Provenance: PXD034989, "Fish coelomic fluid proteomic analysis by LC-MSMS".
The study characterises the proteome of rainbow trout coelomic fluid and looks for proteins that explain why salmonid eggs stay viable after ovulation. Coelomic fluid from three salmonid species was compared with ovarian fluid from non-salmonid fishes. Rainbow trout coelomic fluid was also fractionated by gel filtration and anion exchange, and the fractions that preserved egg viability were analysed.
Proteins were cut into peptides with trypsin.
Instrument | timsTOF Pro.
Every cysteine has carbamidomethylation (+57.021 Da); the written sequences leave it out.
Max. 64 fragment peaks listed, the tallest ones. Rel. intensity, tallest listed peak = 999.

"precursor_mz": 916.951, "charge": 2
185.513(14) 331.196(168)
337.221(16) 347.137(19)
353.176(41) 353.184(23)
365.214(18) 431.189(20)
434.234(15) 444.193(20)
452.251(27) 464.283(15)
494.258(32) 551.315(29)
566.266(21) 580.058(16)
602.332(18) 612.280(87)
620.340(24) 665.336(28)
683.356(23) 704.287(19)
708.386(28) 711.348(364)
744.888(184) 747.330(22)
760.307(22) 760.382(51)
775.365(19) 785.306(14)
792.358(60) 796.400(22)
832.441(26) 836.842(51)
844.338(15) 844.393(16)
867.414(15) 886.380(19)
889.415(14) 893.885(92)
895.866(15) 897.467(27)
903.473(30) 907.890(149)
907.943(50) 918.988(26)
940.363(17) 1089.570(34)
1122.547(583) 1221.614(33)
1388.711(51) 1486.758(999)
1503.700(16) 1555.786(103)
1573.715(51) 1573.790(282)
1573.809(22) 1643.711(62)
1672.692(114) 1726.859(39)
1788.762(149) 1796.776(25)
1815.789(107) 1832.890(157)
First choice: VCSPPAVPEGMTLYPSK (99%)
Modified residues: only the fixed ones; Elemental formula: C81H129N19O25S2; Bond coverage: 9 of 16; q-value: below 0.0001; Neutral mass: 1831.887 Da
Ion assignments: 331.196 (y3), 494.258 (y4), 708.386 (y6), 1122.547 (y10), 1221.614 (y11), 1486.758 (y14), 1573.790 (y15), 867.414 (y16²⁺), 347.137 (b3), 444.193 (b4), 612.280 (b6), 711.348 (b7), 1555.786 (y15-H2O), 683.356 (a7), 907.943 (precursor-H2O²⁺), 1832.890 (precursor)